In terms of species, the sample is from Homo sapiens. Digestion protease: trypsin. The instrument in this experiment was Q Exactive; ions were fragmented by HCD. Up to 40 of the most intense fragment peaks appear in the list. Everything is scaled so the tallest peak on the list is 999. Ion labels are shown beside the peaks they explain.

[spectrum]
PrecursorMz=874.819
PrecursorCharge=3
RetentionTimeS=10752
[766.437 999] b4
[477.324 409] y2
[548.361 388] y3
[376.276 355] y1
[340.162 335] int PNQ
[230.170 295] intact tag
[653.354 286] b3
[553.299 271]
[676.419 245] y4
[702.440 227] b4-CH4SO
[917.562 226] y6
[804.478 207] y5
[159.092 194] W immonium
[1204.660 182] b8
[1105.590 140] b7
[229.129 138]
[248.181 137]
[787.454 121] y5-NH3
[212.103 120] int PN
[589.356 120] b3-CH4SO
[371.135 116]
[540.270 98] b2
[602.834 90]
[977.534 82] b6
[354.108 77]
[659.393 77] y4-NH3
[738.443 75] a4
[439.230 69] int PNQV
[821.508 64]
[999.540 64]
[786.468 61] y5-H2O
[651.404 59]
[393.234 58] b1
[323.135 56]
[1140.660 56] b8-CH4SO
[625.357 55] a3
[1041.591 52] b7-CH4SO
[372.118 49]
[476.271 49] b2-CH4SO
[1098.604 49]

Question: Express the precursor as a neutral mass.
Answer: The calculation (m/z − 1.00728) × 3 returns 2621.435 Da.

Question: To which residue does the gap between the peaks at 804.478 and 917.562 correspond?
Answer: Observed difference: 113.084. Matching residue: leucine or isoleucine (L/I). Residue mass: 113.084.

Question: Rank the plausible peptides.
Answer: (+229.16)-YM(+15.99)LLPNQVWDSIIQQATK(+229.16) - 99%

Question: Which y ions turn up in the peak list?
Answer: y1, y2, y3, y4, y5 and y6.

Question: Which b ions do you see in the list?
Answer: b1, b2, b3, b4, b6, b7 and b8.

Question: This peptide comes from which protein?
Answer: Exportin-1 (XPO1, O14980), residues 657 to 674.

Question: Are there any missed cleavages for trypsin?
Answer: No.